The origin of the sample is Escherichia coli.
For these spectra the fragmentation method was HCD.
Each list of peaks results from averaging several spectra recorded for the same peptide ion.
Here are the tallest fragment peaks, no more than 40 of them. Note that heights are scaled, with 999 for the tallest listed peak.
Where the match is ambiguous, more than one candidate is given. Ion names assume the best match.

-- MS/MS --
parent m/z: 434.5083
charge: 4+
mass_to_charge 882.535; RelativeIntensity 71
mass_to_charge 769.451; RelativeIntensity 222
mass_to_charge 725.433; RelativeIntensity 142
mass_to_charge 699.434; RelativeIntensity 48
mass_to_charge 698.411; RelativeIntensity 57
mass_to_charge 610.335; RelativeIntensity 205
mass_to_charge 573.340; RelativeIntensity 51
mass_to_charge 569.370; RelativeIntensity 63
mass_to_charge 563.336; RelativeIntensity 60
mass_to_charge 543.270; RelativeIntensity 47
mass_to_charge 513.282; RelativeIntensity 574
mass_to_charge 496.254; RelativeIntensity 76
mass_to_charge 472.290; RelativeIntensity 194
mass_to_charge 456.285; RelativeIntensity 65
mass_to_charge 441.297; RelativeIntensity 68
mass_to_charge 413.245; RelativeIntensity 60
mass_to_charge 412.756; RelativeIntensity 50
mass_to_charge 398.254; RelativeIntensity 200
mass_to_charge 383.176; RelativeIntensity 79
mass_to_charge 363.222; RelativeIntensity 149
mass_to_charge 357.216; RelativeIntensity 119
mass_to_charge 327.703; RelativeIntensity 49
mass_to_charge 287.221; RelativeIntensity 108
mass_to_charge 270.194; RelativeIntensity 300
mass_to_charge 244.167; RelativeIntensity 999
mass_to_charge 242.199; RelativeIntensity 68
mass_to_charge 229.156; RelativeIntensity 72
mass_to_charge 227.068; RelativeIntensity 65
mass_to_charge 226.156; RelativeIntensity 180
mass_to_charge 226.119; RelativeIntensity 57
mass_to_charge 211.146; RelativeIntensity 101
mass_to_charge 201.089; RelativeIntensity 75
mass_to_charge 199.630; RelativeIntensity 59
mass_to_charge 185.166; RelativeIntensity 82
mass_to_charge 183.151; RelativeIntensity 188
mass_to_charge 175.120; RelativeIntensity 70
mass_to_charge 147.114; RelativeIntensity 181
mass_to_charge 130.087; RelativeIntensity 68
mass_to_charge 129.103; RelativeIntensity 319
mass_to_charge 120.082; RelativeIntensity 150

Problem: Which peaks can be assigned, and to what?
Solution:
  147.114 y1 +K
  244.167 y2 +P
  270.194 b2 +RL
  398.254 b3 +Q
  199.630 b3++
  513.282 b4 +D
  610.335 b5 +P
  129.103 y1-H2O
  130.087 y1-NH3
  226.156 y2-H2O
  496.254 b4-NH3
  242.199 a2
  183.151 PL-CO internal
  201.089 AE internal
  211.146 PL internal
  357.216 KID internal
  413.245 AELV internal
  456.285 VKID internal

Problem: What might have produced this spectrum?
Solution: RLQDPLAELVKIDPK, secure, 99%

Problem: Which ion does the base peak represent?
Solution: The ion at m/z 244.167 is y2, corresponding to the last 2 residues (PK), charge 1+.

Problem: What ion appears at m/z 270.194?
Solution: m/z 270.194 corresponds to b2, i.e. the first 2 residues (RL), charge 1+.

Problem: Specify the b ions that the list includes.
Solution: b2, b3, b4 and b5.

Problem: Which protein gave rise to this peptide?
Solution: Protein YhgF (yhgF, P46837), residues 449 to 463.